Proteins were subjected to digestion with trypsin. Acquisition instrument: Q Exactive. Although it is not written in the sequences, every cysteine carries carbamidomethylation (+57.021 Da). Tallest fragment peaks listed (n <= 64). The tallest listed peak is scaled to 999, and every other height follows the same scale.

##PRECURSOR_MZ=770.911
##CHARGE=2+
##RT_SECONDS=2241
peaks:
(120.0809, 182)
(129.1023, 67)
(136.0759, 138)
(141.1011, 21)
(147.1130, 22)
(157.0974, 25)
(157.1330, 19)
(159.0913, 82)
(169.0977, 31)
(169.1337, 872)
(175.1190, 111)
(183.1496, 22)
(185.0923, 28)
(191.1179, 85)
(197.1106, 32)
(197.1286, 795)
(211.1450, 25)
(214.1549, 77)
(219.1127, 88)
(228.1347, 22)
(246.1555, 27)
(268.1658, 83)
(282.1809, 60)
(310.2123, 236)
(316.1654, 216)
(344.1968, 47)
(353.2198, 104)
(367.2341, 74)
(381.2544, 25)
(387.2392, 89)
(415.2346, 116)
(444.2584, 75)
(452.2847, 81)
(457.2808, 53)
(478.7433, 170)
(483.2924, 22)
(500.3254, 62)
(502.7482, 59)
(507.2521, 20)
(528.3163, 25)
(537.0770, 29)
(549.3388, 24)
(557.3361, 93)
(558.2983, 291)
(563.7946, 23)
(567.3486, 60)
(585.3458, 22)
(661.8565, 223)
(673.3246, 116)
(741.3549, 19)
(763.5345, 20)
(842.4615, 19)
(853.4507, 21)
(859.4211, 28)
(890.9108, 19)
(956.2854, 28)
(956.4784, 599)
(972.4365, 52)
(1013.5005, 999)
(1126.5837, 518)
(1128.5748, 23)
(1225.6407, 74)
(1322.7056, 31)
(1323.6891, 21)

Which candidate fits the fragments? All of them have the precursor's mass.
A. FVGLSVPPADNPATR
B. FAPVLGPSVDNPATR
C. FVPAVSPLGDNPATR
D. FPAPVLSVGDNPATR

B fits best. Matching b and y ions: 4 for A, 19 for B, 8 for C and 6 for D.

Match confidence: 99%
Annotated peaks: 120.0809 [imm F] | 141.1011 [internal AP-CO] | 157.0974 [internal PS-CO] | 169.0977 [internal AP] | 169.1337 [internal PV-CO] | 175.1190 [y_1] | 185.0923 [internal PS] | 191.1179 [a_2] | 197.1286 [internal PV] | 219.1127 [b_2] | 268.1658 [internal APV] | 310.2123 [internal PVL] | 316.1654 [b_3] | 367.2341 [internal PVLG] | 387.2392 [a_4] | 415.2346 [b_4] | 444.2584 [y_4] | 478.7433 [y_9++] | 500.3254 [a_5] | 507.2521 [y_10++] | 528.3163 [b_5] | 558.2983 [y_5] | 563.7946 [y_11++] | 585.3458 [b_6] | 661.8565 [y_13++] | 673.3246 [y_6] | 859.4211 [y_8] | 956.4784 [y_9] | 1013.5005 [y_10] | 1126.5837 [y_11] | 1225.6407 [y_12] | 1322.7056 [y_13]